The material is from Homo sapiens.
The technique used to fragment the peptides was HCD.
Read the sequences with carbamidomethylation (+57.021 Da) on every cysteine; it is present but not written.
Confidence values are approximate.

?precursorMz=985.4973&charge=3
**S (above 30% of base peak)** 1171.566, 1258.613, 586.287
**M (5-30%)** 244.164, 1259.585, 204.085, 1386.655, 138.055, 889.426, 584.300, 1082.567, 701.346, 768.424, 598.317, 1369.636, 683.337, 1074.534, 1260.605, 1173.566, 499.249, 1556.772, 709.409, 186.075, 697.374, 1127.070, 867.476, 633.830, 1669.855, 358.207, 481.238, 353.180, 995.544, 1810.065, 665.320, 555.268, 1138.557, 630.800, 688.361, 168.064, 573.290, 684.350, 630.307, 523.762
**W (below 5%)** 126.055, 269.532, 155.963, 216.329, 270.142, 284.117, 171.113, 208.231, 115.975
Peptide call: TTPTATQPTSLGQLAVQSPGQSNQTTNPK with an M+1 precursor - 85%
Modified residues: none | Elemental formula: C123H205N37O47 | Organism: Homo sapiens
Matched peaks: internal LG (171.113); y2 (244.164); internal PTA (270.142); y3 (358.207); internal PTATQ (499.249); b6-H2O (555.268); b6 (573.290); internal PTSLGQ (584.300); y11++ (586.287); b7-H2O (683.337); y6 (688.361); b7 (701.346); y8 (889.426); y10 (1074.534); y22++ (1127.070); b12-H2O (1138.557); y11 (1171.566); y12 (1258.613); y13-NH3 (1369.636); y13 (1386.655); y15 (1556.772); y16 (1669.855)